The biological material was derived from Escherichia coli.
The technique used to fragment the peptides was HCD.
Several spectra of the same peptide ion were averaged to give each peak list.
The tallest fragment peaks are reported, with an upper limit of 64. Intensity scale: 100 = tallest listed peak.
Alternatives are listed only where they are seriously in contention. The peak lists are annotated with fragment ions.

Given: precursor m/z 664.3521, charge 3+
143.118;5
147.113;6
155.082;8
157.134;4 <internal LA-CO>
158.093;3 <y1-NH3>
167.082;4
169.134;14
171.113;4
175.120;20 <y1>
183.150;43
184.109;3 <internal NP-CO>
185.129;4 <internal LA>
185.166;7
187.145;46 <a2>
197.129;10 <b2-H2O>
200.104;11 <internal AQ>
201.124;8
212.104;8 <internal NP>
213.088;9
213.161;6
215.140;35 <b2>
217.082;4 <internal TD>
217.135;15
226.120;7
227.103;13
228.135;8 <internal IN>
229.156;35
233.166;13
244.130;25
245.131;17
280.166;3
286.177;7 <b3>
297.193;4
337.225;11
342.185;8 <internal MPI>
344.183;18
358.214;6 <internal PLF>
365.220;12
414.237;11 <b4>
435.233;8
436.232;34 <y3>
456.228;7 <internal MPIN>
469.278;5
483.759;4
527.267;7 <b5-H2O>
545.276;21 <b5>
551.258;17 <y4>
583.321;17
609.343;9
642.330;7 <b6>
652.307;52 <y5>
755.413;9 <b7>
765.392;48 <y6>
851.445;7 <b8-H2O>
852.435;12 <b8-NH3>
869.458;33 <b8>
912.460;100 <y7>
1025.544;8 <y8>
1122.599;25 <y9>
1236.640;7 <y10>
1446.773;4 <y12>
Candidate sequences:
#1 TLAQMPINPLFITDFNR (99%)
Mods: none
Molecular formula: C91H143N23O25S
Cleavages seen: 14 of 16